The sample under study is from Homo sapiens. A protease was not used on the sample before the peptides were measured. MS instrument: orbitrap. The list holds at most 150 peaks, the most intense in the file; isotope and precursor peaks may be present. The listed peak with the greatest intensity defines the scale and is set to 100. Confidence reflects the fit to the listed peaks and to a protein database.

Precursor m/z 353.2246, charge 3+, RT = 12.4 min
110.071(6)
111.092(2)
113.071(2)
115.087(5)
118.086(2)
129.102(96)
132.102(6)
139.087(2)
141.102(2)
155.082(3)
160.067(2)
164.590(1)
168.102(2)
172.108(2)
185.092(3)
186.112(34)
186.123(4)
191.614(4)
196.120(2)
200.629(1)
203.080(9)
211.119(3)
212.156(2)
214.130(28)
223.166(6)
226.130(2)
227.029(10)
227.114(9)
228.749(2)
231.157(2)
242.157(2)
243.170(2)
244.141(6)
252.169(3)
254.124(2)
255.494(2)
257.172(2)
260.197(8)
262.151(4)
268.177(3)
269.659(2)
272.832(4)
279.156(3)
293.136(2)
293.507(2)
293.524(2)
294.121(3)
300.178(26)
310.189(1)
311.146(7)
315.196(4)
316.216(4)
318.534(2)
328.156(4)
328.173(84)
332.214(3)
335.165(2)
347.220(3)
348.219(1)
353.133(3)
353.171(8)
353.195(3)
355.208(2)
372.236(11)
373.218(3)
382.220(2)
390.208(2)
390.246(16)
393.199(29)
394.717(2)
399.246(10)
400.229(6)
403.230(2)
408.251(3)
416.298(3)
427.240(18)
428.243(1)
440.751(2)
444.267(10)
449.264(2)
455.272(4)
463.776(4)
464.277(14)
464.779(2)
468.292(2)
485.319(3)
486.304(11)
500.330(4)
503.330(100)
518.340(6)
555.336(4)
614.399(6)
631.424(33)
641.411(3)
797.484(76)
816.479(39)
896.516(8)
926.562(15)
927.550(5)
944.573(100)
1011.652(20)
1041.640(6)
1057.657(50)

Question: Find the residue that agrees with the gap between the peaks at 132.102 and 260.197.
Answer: Taking the difference yields 128.095, in agreement with lysine (K), residue mass 128.095.

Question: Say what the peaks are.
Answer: 132.102 = y1 +L, 260.197 = y2 +K, 416.298 = y3 +R, 503.330 = y4 +S, 252.169 = y4²⁺, 631.424 = y5 +K, 316.216 = y5²⁺, 214.130 = b2 +GR, 328.173 = b3 +N, 164.590 = b3²⁺, 427.240 = b4 +V, 555.336 = b5 +K, 926.562 = b8 +SRK, 243.170 = y2-NH3, 485.319 = y4-H2O, 486.304 = y4-NH3, 614.399 = y5-NH3, 196.120 = b2-H2O, 311.146 = b3-NH3, 269.659 = b5-NH3²⁺, 455.272 = b8-NH3²⁺, 300.178 = a3, 399.246 = a4, 347.220 = parent-H2O³⁺, 1057.657 = parent, 372.236 = internal-KSR, 500.330 = internal-KSRK, 428.243 = b4 isotope

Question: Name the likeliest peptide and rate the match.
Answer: GRNVKSRKL
ID confidence: 99%

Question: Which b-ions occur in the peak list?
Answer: b2, b3, b4, b5 and b8.

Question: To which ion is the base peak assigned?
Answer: m/z 503.330 corresponds to y4, i.e. the last 4 residues (SRKL), charge 1+.

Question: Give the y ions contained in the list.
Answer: y1, y2, y3, y4 and y5.